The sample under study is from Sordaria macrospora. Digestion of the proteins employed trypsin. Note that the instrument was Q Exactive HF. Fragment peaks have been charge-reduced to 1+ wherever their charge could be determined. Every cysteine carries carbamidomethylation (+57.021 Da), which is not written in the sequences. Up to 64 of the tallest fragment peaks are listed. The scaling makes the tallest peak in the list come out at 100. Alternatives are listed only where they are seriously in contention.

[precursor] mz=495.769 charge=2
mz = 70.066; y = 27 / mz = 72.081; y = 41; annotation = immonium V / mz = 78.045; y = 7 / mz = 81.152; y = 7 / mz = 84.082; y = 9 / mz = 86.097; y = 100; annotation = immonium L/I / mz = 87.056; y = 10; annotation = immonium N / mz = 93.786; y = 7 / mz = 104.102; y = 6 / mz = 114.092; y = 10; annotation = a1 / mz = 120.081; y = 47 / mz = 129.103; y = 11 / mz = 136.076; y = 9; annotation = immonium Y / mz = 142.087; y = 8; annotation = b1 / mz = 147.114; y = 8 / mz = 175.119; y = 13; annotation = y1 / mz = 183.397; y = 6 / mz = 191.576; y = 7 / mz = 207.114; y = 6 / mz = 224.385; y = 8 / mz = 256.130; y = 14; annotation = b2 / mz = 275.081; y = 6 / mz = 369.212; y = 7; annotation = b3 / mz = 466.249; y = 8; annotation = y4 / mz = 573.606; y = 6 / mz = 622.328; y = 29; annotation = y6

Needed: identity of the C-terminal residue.
Arginine (R).

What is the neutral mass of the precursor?
By the relation M = (m/z − 1.00728) × 2, M is 989.523 Da.

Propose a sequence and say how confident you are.
[Formyl]-INLGVGAYR - good

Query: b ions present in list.
b1, b2 and b3.

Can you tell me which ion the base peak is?
Ion: immonium L/I. m/z: 86.097. Corresponds to the immonium ion of leucine or isoleucine.

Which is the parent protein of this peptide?
Aspartate aminotransferase (SMACR_08142, A0A8S8ZH96), residues 63 to 71.

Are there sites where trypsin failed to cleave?
The peptide contains none.